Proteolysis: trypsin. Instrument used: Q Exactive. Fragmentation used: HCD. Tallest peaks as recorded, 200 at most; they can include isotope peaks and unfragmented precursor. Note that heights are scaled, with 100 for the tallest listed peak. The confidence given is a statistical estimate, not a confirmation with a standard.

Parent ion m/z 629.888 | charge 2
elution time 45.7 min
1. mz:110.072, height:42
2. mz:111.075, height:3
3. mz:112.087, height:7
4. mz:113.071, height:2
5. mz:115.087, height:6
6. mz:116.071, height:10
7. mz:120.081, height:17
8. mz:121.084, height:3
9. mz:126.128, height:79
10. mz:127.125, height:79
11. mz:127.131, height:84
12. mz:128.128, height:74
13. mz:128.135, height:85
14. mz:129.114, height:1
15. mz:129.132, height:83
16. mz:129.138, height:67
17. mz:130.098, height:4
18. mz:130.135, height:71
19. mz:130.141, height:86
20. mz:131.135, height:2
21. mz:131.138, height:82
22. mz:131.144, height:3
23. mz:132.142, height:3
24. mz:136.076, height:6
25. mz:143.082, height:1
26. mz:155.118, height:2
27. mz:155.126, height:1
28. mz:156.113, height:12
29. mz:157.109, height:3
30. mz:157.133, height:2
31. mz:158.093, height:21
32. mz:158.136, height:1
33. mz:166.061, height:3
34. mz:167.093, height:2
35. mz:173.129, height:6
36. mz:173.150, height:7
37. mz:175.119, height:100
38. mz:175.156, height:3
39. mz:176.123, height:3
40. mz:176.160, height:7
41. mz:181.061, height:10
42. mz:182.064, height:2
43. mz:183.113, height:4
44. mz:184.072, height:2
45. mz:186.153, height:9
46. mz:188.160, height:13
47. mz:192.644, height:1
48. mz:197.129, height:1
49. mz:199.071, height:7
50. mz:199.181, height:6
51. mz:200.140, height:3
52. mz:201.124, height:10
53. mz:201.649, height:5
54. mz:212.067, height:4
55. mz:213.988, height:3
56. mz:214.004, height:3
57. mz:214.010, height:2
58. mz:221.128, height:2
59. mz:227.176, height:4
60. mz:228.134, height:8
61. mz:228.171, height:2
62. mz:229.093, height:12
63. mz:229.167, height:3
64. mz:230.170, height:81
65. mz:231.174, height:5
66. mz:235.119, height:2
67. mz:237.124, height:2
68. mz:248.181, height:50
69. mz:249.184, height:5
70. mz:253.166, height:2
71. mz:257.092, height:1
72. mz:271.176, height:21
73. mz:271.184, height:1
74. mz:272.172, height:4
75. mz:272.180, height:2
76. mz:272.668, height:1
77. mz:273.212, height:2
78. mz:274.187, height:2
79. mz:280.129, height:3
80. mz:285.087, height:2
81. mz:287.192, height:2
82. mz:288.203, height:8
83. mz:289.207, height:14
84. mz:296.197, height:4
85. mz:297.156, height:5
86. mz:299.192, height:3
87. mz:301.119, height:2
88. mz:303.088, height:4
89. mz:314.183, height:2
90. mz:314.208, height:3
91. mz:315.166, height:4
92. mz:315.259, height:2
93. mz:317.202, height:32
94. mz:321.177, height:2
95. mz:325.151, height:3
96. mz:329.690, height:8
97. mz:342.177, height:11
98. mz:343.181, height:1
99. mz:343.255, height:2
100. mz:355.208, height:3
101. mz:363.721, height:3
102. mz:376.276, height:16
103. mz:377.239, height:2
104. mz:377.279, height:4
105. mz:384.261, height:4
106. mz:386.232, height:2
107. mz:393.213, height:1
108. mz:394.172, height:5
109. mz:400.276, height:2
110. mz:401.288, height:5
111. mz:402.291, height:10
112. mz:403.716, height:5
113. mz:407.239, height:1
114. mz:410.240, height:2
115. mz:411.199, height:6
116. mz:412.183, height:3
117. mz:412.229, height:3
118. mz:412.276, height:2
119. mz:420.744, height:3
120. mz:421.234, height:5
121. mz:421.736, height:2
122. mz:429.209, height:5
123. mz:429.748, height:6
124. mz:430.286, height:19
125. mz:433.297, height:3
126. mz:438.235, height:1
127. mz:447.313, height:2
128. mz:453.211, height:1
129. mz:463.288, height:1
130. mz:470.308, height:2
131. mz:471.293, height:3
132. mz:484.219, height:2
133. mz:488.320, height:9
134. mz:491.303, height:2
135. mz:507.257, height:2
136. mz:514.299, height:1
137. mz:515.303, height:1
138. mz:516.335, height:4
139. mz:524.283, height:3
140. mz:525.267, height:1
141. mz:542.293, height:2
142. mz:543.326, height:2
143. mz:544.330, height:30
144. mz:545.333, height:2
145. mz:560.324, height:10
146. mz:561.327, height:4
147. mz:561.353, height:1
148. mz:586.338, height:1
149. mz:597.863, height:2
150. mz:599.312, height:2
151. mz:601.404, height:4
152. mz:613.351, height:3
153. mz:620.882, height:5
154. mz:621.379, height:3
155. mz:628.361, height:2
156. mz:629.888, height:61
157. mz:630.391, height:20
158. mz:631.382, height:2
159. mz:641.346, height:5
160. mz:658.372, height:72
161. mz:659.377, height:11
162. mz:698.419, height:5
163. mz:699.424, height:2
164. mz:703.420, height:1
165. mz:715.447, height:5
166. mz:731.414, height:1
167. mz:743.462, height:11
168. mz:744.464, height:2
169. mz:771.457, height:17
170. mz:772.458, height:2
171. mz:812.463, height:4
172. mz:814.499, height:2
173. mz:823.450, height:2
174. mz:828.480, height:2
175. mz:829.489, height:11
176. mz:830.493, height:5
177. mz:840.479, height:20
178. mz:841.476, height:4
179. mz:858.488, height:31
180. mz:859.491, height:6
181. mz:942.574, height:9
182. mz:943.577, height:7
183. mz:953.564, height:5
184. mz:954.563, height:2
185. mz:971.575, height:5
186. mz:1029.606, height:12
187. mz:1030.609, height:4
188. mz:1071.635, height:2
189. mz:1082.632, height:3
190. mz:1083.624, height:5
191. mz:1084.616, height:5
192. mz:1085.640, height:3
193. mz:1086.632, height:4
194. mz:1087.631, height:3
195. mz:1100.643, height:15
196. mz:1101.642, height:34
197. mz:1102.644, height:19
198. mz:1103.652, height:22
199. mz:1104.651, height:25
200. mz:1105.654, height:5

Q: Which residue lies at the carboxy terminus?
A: Arginine, symbol R.

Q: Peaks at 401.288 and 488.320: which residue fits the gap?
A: Gap of 87.032 observed, consistent with residue mass 87.032 for serine (S).

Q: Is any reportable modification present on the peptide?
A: Yes, it has a TMT 6/10/11-plex tag on the N-terminus.

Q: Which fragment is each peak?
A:
175.119 → y1 +R
288.203 → y2 +L
401.288 → y3 +L
488.320 → y4 +S
601.404 → y5 +I
715.447 → y6 +N
829.489 → y7 +N
942.574 → y8 +I
317.202 → b1 +(tmt)-S
430.286 → b2 +I
544.330 → b3 +N
658.372 → b4 +N
771.457 → b5 +I
858.488 → b6 +S
971.575 → b7 +L
157.109 → y1-H2O
158.093 → y1-NH3
271.176 → y2-NH3
384.261 → y3-NH3
470.308 → y4-H2O
471.293 → y4-NH3
698.419 → y6-NH3
812.463 → y7-NH3
412.276 → b2-H2O
641.346 → b4-NH3
840.479 → b6-H2O
953.564 → b7-H2O
289.207 → a1
402.291 → a2
516.335 → a3
743.462 → a5
830.493 → a6
943.577 → a7
620.882 → prec-H2O 2+
629.888 → prec 2+
173.129 → IS-CO internal
183.113 → IS-H2O internal
199.181 → LL-CO internal
200.140 → IN-CO internal
201.124 → IS internal
227.176 → LL internal
228.134 → IN internal
229.093 → NN internal
296.197 → ISL-H2O internal
297.156 → NIS-H2O internal
314.208 → ISL internal
315.166 → NIS internal
342.177 → INN internal
429.209 → NNIS internal
112.087 → Imm-R-NH3
129.114 → Imm-R
230.170 → cleaved tag
126.128 → tag reporter
127.125 → tag reporter
127.131 → tag reporter
128.128 → tag reporter
128.135 → tag reporter
129.132 → tag reporter
129.138 → tag reporter
130.135 → tag reporter
130.141 → tag reporter
131.135 → tag reporter
131.138 → tag reporter
131.144 → tag reporter
132.142 → tag reporter 13C
176.123 → y1 13C
231.174 → cleaved tag 13C
272.180 → y2-NH3 13C
343.181 → INN internal 13C
545.333 → b3 13C
621.379 → prec-H2O 2+ 13C
630.391 → prec 2+ 13C
659.377 → b4 13C
699.424 → y6-NH3 13C
744.464 → a5 13C
772.458 → b5 13C
841.476 → b6-H2O 13C
859.491 → b6 13C
954.563 → b7-H2O 13C

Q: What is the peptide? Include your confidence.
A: (tmt)-SINNISLLR, 99%

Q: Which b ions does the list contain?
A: b1, b2, b3, b4, b5, b6 and b7.

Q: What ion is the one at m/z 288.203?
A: m/z 288.203 is y2: the last 2 residues (LR), charge 1+.